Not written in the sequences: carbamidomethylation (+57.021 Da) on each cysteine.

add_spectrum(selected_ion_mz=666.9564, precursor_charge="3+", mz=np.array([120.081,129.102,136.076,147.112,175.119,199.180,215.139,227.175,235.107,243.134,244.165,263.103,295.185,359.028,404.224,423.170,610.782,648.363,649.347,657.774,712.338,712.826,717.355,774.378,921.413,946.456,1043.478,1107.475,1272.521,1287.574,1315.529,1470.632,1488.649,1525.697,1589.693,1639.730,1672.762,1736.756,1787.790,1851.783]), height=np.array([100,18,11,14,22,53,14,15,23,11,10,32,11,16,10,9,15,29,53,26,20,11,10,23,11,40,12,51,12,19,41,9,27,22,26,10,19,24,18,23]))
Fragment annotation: 175.119: y1; 712.338: y5; 946.456: y7; 1287.574: y10; 1488.649: y12; 1589.693: y13; 1736.756: y14; 1851.783: y15; 263.103: b2; 1470.632: y12-H2O; 1525.697: y13-CH4SO; 1672.762: y14-CH4SO; 1787.790: y15-CH4SO; 235.107: a2; 120.081: immonium F; 136.076: immonium Y
Candidate: FDFTSNHGM[+15.9949]PHTCIYR, probability 0.99
Elemental formula: C87H123N25O26S2
Precursor mass error: -1.9 ppm
Explained intensity: 47%
Bond coverage: 8 of 15
Precursor neutral mass: 1997.847 Da
Residues whose order the peaks leave open: S5-N6, H7-M9, P10-H11, T12-Y15

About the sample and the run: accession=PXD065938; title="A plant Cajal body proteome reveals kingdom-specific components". In terms of species, the sample is from Nicotiana benthamiana. Digestion of the proteins employed trypsin. Peaks come from MaxQuant's processed lists, in which most multiply charged fragments are given as 1+.